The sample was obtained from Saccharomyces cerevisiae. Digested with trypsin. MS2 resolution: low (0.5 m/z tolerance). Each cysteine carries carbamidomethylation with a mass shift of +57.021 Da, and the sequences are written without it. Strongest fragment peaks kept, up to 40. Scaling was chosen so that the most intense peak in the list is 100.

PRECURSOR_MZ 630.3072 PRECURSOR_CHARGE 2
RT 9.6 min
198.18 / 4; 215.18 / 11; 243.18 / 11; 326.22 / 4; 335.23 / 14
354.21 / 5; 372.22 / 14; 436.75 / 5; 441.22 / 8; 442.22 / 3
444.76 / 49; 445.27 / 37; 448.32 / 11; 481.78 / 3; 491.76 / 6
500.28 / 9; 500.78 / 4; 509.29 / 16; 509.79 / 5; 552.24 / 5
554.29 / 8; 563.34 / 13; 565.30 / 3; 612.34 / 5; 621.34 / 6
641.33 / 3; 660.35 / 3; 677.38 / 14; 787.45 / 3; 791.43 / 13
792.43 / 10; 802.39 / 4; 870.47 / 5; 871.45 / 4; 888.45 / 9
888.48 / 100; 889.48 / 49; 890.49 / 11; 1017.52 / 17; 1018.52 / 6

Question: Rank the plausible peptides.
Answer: ELEPNNDISTK 0.99

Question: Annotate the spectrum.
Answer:
215.18  a2
243.18  b2
335.23  y3
354.21  b3-H2O
372.22  b3
441.22  a4
444.76  y8(2+)
448.32  y4
500.28  y9-H2O(2+)
509.29  y9(2+)
563.34  y5
565.30  b5-H2O
621.34  precursor-H2O(2+)
660.35  y6-NH3
677.38  y6
791.43  y7
870.47  y8-H2O
888.48  y8
889.48  y8 M+1
1017.52  y9
1018.52  y9 M+1

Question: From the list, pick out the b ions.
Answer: b2 and b3.

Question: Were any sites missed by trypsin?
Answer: No missed cleavages.

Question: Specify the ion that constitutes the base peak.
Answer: Ion: y8. m/z: 888.48. Corresponds to the last 8 residues (PNNDISTK), charge 1+.

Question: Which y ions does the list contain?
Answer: y3, y4, y5, y6, y7, y8 and y9.